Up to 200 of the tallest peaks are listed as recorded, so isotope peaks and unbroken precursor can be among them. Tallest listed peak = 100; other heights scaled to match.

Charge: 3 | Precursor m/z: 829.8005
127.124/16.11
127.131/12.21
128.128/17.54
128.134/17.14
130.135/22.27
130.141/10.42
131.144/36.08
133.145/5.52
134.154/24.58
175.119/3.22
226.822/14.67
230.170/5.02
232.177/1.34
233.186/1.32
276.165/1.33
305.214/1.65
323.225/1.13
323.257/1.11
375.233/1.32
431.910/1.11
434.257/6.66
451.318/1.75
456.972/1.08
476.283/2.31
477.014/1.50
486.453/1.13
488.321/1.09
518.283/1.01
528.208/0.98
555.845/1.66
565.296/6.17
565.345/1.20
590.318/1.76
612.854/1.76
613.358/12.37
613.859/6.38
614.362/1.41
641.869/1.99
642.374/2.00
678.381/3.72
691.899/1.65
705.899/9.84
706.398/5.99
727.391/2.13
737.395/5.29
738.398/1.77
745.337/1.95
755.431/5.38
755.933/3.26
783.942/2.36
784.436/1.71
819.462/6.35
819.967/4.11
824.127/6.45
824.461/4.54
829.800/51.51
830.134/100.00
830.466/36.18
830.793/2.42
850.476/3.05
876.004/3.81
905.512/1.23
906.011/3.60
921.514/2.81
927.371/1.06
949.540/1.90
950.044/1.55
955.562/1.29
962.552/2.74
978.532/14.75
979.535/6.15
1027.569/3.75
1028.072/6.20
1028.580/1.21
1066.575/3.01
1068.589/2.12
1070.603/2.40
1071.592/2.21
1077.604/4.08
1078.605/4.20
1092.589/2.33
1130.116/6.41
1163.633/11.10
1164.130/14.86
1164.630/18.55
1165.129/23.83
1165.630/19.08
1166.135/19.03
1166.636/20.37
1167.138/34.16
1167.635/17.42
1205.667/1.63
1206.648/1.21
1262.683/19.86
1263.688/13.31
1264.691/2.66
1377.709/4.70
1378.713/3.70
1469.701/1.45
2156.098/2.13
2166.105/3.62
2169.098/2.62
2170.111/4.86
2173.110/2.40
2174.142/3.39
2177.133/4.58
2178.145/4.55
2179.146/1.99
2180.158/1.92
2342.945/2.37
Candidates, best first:
1. [+304.2071]-EMIK[+304.2071]DGQVGAIFNTVTR (near certain, 99%)
PTMs: a TMTpro tag on the N-terminus and a TMTpro tag on K4 | Molecular formula: C97[13C]14H185N25[15N]4O32S | Calculated mass: 2486.3812 Da | Error: -0.6 ppm | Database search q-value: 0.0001 | Measured neutral mass: 2486.380 Da | Residues the ladder does not order: none
Peaks accounted for: tag reporter (127.124); tag reporter (127.131); tag reporter (128.128); tag reporter (128.134); tag reporter (130.135); tag reporter (130.141); tag reporter (131.144); tag reporter (133.145); tag reporter (134.154); y1 (175.119); y2 (276.165); intact tag (305.214); y3 (375.233); b1 (434.257); y4 (476.283); b4^2+ (555.845); b2 (565.296); b5^2+ (613.358); b5^2+ iso1 (613.859); b5^2+ iso2 (614.362); b6^2+ (641.869); b6^2+ iso1 (642.374); b3 (678.381); b7^2+ (705.899); b7^2+ iso1 (706.398); y6 (737.395); y6 iso1 (738.398); b8^2+ (755.431); b8^2+ iso1 (755.933); b9^2+ (783.942); b10^2+ (819.462); b10^2+ iso1 (819.967); parent-NH3^3+ (824.127); parent-NH3^3+ iso1 (824.461); parent^3+ (829.800); parent^3+ iso1 (830.134); parent^3+ iso2 (830.466); y7 (850.476); b11^2+ (876.004); y14^2+ (905.512); y8 (921.514); b12^2+ (949.540); b12^2+ iso1 (950.044); y9 (978.532); y9 iso1 (979.535); y16^2+ (1027.569); y16^2+ iso1 (1028.072); y16^2+ iso2 (1028.580); y10 (1077.604); y10 iso1 (1078.605); y11 (1205.667); y12 (1262.683); y12 iso1 (1263.688); y12 iso2 (1264.691); y13 (1377.709); y13 iso1 (1378.713)

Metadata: Enzymatic digestion was performed using trypsin. The measurements were made on Orbitrap Fusion Lumos.